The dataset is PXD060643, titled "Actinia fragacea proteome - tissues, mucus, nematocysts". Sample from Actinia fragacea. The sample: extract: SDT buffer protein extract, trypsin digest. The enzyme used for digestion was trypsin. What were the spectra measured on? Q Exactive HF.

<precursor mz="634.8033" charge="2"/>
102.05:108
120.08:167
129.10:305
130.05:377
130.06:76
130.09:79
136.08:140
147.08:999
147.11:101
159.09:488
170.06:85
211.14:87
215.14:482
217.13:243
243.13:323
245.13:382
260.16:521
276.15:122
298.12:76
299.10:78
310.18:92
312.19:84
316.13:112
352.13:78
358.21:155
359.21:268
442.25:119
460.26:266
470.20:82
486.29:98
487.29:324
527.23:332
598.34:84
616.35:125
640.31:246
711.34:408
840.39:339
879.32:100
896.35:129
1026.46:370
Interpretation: LEWEALGC[Carbamidomethyl]YK
Posterior probability: 99%
Lower-ranked matches: none
Formula: C58H85N13O17S
Monoisotopic mass: 1267.5907 Da
Error: +1.1 ppm
Explained intensity: 43%
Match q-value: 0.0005
Observed mass: 1267.592 Da
Order not shown by the fragments: L1-E2
Peak assignments: 102.05 (imm E), 129.10 (y1-H2O), 130.09 (y1-NH3), 136.08 (imm Y), 147.11 (y1), 159.09 (imm W), 215.14 (a2), 243.13 (b2), 310.18 (y2), 470.20 (y3), 527.23 (y4), 640.31 (y5), 711.34 (y6), 840.39 (y7), 1026.46 (y8)